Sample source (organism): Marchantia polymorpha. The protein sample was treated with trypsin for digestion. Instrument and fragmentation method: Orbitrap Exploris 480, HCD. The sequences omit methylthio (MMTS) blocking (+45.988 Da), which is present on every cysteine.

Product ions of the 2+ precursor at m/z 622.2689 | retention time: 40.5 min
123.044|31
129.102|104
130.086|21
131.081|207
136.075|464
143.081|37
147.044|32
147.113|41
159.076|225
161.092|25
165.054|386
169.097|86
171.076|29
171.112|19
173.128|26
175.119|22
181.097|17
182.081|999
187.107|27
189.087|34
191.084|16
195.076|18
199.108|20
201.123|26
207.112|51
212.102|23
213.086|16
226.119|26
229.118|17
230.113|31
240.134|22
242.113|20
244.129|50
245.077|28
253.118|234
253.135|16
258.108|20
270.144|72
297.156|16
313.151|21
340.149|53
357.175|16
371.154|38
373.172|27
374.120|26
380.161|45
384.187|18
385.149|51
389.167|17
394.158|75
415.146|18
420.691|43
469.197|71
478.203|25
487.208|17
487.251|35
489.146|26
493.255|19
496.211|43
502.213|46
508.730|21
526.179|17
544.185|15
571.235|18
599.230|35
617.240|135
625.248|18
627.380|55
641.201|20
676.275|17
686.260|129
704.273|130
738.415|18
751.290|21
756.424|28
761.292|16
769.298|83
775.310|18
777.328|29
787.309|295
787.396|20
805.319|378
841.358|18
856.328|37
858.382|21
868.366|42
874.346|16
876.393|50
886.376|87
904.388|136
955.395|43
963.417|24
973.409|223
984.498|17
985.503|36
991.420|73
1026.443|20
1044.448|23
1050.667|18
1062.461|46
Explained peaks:
182.081	y1+
253.118	y2+
340.149	y3+
244.129	b2+
373.172	b3+
502.213	b4+
617.240	b5+
704.273	b6+
805.319	b7+
904.388	b8+
991.420	b9+
496.211	b9++
1062.461	b10+
226.119	b2-H2O+
599.230	b5-H2O+
686.260	b6-H2O+
787.309	b7-H2O+
394.158	b7-H2O++
886.376	b8-H2O+
973.409	b9-H2O+
487.208	b9-H2O++
1044.448	b10-H2O+
676.275	a6+
777.328	a7+
876.393	a8+
131.081	internal SA-CO
159.076	internal SA
161.092	internal ST-CO
169.097	internal VS-H2O
171.076	internal ST-H2O
173.128	internal TV-CO
187.107	internal VS
189.087	internal ST
201.123	internal TV
245.077	internal DE
374.120	internal DEE
489.146	internal DEED
136.075	Imm-Y
ID: KDEEDSTVSAY
Reliability: confident
Elemental formula: C51H78N12O24 | Mass error: -1.6 ppm | Matched intensity: 68% | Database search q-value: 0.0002 | Taxon: Marchantia polymorpha